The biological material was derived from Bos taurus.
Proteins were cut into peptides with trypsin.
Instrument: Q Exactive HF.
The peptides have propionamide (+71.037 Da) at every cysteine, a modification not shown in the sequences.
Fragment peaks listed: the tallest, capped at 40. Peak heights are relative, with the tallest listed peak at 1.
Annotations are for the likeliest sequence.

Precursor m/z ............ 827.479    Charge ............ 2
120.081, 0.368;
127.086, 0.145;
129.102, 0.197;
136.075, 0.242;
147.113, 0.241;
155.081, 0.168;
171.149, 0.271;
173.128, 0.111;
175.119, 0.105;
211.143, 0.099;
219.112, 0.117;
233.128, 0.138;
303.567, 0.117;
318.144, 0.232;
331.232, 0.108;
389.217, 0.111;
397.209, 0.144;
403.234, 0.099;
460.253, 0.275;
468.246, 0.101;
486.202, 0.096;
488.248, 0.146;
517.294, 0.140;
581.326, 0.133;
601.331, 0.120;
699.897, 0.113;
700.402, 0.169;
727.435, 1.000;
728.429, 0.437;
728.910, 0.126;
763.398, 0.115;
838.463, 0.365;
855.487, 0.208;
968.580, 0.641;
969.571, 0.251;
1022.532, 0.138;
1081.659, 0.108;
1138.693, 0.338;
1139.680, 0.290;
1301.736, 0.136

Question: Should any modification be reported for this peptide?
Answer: No, nothing to report.

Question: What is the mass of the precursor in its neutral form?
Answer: That works out to 1652.943 Da: (m/z − 1.00728) × 2.

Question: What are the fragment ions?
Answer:
- y(1), 147.113
- y(3), 331.232
- y(5), 517.294
- y(7), 727.435
- y(8), 855.487
- y(9), 968.580
- y(10), 1081.659
- y(11), 1138.693
- y(12), 1301.736
- y(13)^2, 699.897
- y(1)-H2O, 129.102
- y(8)-NH3, 838.463
- a(2), 171.149
- internal GP-CO, 127.086
- internal GP, 155.081
- internal PI, 211.143
- internal GPY, 318.144
- internal PIAD, 397.209
- internal PIADA, 468.246
- internal PIADAI, 581.326
- Y immonium, 136.075
- y(13)^2 M+1, 700.402

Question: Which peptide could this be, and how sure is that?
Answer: VVGPYGLLQPIADAIK
Reliability: 99%